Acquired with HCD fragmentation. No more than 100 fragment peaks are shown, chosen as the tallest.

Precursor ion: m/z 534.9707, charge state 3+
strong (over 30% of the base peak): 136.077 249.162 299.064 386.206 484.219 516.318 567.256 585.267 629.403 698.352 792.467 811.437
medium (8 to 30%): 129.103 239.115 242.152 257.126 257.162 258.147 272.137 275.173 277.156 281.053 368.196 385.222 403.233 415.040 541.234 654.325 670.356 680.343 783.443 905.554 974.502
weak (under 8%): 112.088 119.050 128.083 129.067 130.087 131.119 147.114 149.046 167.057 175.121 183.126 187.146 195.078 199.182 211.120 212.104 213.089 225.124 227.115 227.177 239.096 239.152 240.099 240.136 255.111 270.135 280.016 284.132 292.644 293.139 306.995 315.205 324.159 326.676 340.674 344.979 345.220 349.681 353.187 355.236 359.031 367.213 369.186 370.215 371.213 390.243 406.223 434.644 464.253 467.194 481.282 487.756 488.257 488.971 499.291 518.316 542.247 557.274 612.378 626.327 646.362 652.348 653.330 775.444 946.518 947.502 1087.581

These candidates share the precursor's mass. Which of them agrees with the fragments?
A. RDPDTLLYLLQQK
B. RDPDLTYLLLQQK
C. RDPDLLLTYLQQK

Answer: A
The matched b and y ions number 19 for A, 15 for B and 8 for C.

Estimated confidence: 99%
Fragment assignments: 112.088: Imm-R-17 | 129.103: y1-18 | 130.087: y1-17 | 136.077: Imm-Y | 147.114: y1 | 199.182: LL-28 internal | 213.089: DP internal | 227.177: LL internal | 242.152: LQ internal | 249.162: LY-28 internal | 255.111: b2-17 | 257.126: QQ internal | 257.162: y2-18 | 258.147: y2-17 | 272.137: b2 | 275.173: y2 | 277.156: LY internal | 284.132: b5-18(2+) | 293.139: b5(2+) | 315.205: y5(2+) | 340.674: b6-18(2+) | 349.681: b6(2+) | 355.236: LLQ internal | 370.215: LQQ internal | 385.222: y3-18 | 386.206: y3-17 | 390.243: LLY internal | 403.233: y3 | 406.223: b7(2+) | 467.194: b4-17 | 484.219: b4 | 487.756: b8(2+) | 488.257: b8(2+) 13C | 499.291: y4-17 | 516.318: y4 | 557.274: a5 | 567.256: b5-18 | 585.267: b5 | 612.378: y5-17 | 629.403: y5 | 670.356: a6 | 680.343: b6-18 | 698.352: b6 | 775.444: y6-17 | 783.443: a7 | 792.467: y6 | 811.437: b7 | 905.554: y7 | 974.502: b8 | 1087.581: b9